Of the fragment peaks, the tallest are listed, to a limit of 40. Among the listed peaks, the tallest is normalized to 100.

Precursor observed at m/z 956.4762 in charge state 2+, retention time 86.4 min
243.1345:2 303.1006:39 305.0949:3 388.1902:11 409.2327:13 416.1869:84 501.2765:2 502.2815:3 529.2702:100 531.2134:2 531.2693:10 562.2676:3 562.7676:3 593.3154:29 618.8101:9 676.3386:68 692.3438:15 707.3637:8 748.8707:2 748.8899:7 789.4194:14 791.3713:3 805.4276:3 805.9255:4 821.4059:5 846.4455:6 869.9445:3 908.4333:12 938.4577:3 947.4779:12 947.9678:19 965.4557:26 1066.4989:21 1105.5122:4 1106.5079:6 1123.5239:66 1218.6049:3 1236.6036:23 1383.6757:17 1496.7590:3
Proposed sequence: [Acetyl]-MELIFLGTGSNNPSPHR, very strong
Modifications: acetylation on the N-terminus
Formula: C83H130N24O26S
Calculated monoisotopic mass: 1910.9309 Da
Mass error: +3.6 ppm
Share of listed intensity explained: 96%
Bonds covered: 13 of 16
Order taken from the database: P13-S14, P15-R17
Peak assignments: 529.2702 is b4, 416.1869 is b3, 676.3386 is b5, 1123.5239 is y11, 303.1006 is b2, 593.3154 is y5, 965.4557 is y9, 1236.6036 is y12, 1066.4989 is y10, 947.9678 is precursor-NH3++, 1383.6757 is y13, 692.3438 is y13++, 789.4194 is b6, 409.2327 is y3, 947.4779 is b8, 908.4333 is y8, 388.1902 is a3, 618.8101 is y12++, 707.3637 is y6, 748.8899 is y14++, 846.4455 is b7, 1106.5079 is y11-NH3, 821.4059 is y7, 1105.5122 is y11-H2O, 805.9255 is y15++ isotope, 869.9445 is y16++, 562.7676 is y11++ isotope, 562.2676 is y11++, 805.4276 is y15++, 1496.7590 is y14, 1218.6049 is y12-H2O, 501.2765 is a4, 243.1345 is int EL

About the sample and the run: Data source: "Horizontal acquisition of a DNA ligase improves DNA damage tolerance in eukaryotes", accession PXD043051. The sample was sourced from Adineta vaga. The enzyme used for digestion was trypsin. Instrument: timsTOF Pro.